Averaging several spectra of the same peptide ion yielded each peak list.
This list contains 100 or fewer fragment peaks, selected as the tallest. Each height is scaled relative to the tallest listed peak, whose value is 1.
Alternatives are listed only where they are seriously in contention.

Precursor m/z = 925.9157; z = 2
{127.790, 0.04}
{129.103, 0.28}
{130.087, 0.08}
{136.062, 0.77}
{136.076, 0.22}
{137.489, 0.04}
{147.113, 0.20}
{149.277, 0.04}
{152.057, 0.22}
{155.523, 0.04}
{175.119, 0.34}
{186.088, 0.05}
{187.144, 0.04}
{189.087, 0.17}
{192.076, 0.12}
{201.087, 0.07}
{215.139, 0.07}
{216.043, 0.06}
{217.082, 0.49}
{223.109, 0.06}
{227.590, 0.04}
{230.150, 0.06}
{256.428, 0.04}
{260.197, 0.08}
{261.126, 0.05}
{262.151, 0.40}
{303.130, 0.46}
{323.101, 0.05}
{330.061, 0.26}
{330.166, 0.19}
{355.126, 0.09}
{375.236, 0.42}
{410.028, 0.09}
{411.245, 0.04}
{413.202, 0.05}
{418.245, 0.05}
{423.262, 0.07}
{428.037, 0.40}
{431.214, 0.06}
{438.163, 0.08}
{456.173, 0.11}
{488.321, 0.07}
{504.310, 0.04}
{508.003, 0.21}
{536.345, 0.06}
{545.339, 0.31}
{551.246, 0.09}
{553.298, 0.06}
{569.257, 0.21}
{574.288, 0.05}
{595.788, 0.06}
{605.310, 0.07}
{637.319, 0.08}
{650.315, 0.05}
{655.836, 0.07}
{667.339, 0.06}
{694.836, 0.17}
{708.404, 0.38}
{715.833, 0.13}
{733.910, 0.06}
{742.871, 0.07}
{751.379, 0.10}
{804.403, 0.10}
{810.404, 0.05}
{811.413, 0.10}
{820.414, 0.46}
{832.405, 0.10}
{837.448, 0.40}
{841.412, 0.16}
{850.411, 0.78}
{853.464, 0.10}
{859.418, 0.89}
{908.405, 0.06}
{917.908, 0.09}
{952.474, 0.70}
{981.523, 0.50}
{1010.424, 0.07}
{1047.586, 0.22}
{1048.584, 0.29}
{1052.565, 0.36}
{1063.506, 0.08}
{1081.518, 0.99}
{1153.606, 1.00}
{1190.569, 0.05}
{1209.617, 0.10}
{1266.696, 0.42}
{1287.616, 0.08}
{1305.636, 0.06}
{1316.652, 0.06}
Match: MS[Phospho]ELTKEDEYGIISR (confidence 80%) or MSELT[Phospho]KEDEYGIISR (confidence 20%)
Ion assignments, taking the likeliest candidate: 175.119 y1; 262.151 y2; 375.236 y3; 488.321 y4; 545.339 y5; 708.404 y6; 837.448 y7; 952.474 y8; 1081.518 y9; 1209.617 y10; 605.310 y10 2+; 655.836 y11 2+; 820.414 y7-NH3; 1063.506 y9-H2O; 811.413 y14-H3PO4 2+; 136.076 immonium Y

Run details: Sample source (organism): Escherichia coli. Precursors were fragmented using HCD.